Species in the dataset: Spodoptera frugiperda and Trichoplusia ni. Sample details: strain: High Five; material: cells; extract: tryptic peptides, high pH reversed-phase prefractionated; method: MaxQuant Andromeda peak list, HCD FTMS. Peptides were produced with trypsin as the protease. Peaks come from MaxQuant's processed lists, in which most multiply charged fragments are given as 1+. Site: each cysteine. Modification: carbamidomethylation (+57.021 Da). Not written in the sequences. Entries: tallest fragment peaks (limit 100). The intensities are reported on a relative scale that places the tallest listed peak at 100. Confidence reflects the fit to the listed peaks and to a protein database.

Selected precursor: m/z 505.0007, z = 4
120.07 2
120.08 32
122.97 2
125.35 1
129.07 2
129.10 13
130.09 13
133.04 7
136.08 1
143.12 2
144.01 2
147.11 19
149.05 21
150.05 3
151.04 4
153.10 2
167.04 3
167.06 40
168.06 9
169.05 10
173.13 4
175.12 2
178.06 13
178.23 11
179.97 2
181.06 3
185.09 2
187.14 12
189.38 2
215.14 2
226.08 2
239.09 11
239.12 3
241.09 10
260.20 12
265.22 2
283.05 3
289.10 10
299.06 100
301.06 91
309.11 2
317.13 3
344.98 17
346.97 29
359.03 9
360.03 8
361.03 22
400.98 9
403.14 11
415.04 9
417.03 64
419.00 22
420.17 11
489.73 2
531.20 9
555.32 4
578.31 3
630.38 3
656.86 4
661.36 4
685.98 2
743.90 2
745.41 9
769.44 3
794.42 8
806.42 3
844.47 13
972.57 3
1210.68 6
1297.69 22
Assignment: CQNQFETHKVDEQILK, near certain, 99%
Modifications: only the fixed ones; Elemental formula: C86H137N25O29S; Error: +0.1 ppm; Intensity explained: 23%; Bonds covered: 12 of 15; Residues whose order the peaks leave open: C1-Q2, F5-E6, E12-Q13
Assignments:
m/z 147.11: y_1
m/z 260.20: y_2
m/z 187.14: y_3(2+)
m/z 630.38: y_5
m/z 745.41: y_6
m/z 844.47: y_7
m/z 972.57: y_8
m/z 555.32: y_9(2+)
m/z 1210.68: y_10
m/z 743.90: y_12(2+)
m/z 289.10: b_2
m/z 403.14: b_3
m/z 531.20: b_4
m/z 129.10: y_1-H2O
m/z 130.09: y_1-NH3
m/z 661.36: y_11-H2O(2+)
m/z 133.04: a_1
m/z 120.08: imm(F)